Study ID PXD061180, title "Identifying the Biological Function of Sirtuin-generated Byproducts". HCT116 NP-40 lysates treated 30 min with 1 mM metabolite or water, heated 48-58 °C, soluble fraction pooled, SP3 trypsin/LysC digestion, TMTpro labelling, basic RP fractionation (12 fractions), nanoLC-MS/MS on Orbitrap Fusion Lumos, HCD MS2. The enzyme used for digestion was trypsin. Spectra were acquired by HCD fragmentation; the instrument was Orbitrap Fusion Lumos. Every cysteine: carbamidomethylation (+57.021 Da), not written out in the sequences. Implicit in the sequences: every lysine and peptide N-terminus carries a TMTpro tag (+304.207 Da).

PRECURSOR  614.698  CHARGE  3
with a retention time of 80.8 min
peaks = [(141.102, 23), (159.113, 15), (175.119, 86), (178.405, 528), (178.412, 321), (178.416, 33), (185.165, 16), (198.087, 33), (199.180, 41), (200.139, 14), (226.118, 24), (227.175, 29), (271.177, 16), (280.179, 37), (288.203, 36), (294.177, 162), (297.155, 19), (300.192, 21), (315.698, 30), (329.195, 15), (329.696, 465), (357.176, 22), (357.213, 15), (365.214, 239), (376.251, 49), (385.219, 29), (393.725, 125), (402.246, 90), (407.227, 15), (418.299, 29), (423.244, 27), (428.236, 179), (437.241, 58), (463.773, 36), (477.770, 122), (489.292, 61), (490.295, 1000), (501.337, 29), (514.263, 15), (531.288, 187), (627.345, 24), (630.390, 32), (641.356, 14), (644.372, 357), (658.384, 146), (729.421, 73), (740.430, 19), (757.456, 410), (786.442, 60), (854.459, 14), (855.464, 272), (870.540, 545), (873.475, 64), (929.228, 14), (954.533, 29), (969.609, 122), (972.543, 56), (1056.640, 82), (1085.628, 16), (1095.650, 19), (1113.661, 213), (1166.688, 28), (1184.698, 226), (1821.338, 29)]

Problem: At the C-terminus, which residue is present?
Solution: Arginine (R).

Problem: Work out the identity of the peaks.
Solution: y1 at 175.119 | y2 at 288.203 | y3 at 402.246 | y4 at 531.288 | y5 at 644.372 | y6 at 757.456 | y7 at 870.540 | y8 at 969.609 | y9 at 1056.640 | y10 at 1113.661 | y11 at 1184.698 | b1 at 376.251 | b2 at 490.295 | b4 at 658.384 | b5 at 729.421 | b6 at 786.442 | b7 at 873.475 | b8 at 972.543 | b9 at 1085.628 | y2-NH3 at 271.177 | y3-NH3 at 385.219 | y4-NH3 at 514.263 | y5-NH3 at 627.345 | y6-NH3 at 740.430 | y10-H2O at 1095.650 | y11-H2O at 1166.688 | b4-NH3 at 641.356 | b7-H2O at 855.464 | b8-H2O at 954.533 | a4 at 630.390 | internal IL-CO at 199.180 | internal IL at 227.175 | internal PAAG at 297.155 | internal SVI at 300.192 | internal LEN at 357.176 | internal GSVI at 357.213

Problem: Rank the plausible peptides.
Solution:
1. ANPAAGSVILLENLR: 0.99

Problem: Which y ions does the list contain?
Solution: y1, y2, y3, y4, y5, y6, y7, y8, y9, y10 and y11.

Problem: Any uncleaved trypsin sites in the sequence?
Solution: No.

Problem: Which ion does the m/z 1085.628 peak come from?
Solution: That's b9 at m/z 1085.628, in other words the first 9 residues (ANPAAGSVI), charge 1+.